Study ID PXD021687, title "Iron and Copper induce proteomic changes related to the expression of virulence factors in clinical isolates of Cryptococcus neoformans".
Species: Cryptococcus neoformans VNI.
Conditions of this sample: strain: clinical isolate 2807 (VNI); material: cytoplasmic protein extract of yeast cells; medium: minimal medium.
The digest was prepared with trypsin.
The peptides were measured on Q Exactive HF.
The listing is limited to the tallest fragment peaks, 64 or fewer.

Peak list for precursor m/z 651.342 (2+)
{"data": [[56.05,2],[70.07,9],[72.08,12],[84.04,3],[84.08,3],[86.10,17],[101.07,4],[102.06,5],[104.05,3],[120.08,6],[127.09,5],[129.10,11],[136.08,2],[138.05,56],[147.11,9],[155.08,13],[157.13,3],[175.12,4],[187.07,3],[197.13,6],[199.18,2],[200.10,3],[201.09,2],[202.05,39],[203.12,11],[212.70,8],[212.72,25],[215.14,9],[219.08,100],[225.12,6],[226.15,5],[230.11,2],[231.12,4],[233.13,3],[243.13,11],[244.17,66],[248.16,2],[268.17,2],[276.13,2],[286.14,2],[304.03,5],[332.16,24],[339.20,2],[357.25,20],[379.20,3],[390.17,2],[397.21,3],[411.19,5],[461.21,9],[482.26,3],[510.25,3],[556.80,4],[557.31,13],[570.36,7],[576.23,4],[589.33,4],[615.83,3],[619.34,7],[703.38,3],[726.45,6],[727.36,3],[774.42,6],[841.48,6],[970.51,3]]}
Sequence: AM[+15.9949]LEDGVNVLPK
Confidence: 0.99
PTMs: oxidation on M2; Calculated monoisotopic mass: 1300.6697 Da; Source protein: Spermidine synthase (CNAG_03476, J9VTF4); Residues: 283-294
Fragment assignments: 70.07 [imm(P)], 72.08 [imm(V)], 84.04 [imm(E-H2O)], 84.08 [imm(K-NH3)], 86.10 [imm(L/I)], 102.06 [imm(E)], 104.05 [imm(M)], 129.10 [y_1-H2O], 147.11 [y_1], 155.08 [b_2-CH4SO], 215.14 [int. LE-CO], 219.08 [b_2], 225.12 [int. LE-H2O], 226.15 [y_2-H2O], 243.13 [int. LE], 244.17 [y_2], 268.17 [b_3-CH4SO], 332.16 [b_3], 357.25 [y_3], 390.17 [int. M[+15.9949]LE], 397.21 [b_4-CH4SO], 461.21 [b_4], 570.36 [y_5], 576.23 [b_5], 615.83 [y_11²⁺], 619.34 [precursor-CH4SO²⁺], 726.45 [y_7], 841.48 [y_8], 970.51 [y_9]